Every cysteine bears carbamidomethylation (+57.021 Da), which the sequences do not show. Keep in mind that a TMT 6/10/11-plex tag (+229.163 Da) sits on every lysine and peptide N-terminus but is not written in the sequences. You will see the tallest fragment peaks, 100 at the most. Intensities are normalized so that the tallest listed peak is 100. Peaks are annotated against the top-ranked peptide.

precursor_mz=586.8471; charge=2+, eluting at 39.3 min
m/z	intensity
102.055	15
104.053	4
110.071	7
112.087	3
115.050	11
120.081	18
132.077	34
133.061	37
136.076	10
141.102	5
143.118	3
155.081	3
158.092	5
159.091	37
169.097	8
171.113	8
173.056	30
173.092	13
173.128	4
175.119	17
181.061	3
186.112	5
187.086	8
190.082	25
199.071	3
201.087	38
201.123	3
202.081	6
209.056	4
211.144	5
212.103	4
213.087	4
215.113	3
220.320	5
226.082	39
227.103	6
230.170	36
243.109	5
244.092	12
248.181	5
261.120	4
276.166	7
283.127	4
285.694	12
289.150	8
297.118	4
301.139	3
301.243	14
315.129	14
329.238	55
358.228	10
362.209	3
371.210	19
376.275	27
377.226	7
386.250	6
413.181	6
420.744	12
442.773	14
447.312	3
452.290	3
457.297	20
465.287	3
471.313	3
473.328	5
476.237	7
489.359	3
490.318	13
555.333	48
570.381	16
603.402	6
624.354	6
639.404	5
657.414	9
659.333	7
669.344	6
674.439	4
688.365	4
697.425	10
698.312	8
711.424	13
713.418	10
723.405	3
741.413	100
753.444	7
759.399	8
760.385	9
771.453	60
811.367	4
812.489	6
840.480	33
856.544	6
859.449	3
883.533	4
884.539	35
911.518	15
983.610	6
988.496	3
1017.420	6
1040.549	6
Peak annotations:
mz,ion
133.061,y1+
190.082,y2+
289.150,y3+
358.228,b1+
457.297,b2+
570.381,b3+
657.414,b4+
771.453,b5+
884.539,b6+
983.610,b7+
115.050,y1-H2O+
173.056,y2-NH3+
639.404,b4-H2O+
753.444,b5-H2O+
856.544,a6+
230.170,tag ion
Rank 1: QVLSNLVGN (firm, 99%)
Molecular formula: C48[13C]4H90N13[15N]O16
Calculated monoisotopic mass: 1171.6764 Da
Intensity explained: 26%
Backbone bonds with an ion: 8 of 8
Termini: one end was not made by the enzyme
Order not fixed by the main ion series: none

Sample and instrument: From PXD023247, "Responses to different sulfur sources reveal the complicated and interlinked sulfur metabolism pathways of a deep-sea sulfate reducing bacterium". The biological material was derived from Oceanidesulfovibrio marinus. The protease used was trypsin. The fragmentation method was HCD, and the measurements were made on Q Exactive Plus.